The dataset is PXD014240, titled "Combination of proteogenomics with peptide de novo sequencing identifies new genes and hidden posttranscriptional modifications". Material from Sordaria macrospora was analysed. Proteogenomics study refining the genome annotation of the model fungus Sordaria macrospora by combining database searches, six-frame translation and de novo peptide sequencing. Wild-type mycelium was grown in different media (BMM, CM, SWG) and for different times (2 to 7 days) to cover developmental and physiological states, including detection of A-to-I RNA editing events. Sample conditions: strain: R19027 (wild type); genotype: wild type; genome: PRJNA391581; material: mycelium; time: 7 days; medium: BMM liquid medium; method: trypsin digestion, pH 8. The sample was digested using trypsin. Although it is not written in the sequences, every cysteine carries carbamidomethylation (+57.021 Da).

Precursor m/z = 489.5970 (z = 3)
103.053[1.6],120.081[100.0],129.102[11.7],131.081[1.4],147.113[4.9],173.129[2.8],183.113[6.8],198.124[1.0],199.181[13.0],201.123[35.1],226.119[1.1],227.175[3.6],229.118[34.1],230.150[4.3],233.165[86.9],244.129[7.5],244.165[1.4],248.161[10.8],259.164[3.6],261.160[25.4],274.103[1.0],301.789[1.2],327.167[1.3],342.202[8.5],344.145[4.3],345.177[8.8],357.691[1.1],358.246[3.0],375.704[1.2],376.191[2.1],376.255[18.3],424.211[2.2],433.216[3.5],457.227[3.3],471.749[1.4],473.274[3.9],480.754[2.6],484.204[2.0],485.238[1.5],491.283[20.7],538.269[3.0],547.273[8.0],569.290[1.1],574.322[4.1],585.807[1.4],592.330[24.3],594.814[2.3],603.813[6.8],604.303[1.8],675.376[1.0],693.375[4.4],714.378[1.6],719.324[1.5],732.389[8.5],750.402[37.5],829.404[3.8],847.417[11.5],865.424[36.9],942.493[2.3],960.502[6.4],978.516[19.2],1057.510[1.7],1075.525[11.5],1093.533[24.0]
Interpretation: FLIDLDGTTN[Deamidated]KTK
P(correct): 0.99
Other candidates: none found
Modified residues: deamidation on N10
Elemental formula: C65H107N15O23
Precursor mass error: +1.9 ppm
Intensity explained: 93%
Backbone bonds with an ion: 11 of 12
Protein's organism: Sordaria macrospora
Residues whose order the peaks leave open: F1-L2
Fragment annotation:
- immonium F, 120.081
- y1-H2O, 129.102
- y1, 147.113
- internal LI-CO, 199.181
- internal ID-CO, 201.123
- internal LI, 227.175
- internal ID, 229.118
- y2-H2O, 230.150
- a2, 233.165
- internal N[Deamidated]K, 244.129
- y2, 248.161
- b2, 261.160
- internal DGT, 274.103
- internal TN[Deamidated]K-H2O, 327.167
- internal LID, 342.202
- internal DLD, 344.145
- internal TN[Deamidated]K, 345.177
- y3-H2O, 358.246
- y7^2, 375.704
- y3, 376.255
- y8-H2O^2, 424.211
- y8^2, 433.216
- internal IDLD, 457.227
- y4-H2O, 473.274
- y9-H2O^2, 480.754
- y4, 491.283
- y10-H2O^2, 538.269
- y10^2, 547.273
- y5-H2O, 574.322
- y5, 592.330
- y11-H2O^2, 594.814
- y11^2, 603.813
- y6-H2O, 675.376
- y6, 693.375
- y7-H2O, 732.389
- y7, 750.402
- y8-H2O, 847.417
- y8, 865.424
- y9-H2O, 960.502
- y9, 978.516
- y10-H2O, 1075.525
- y10, 1093.533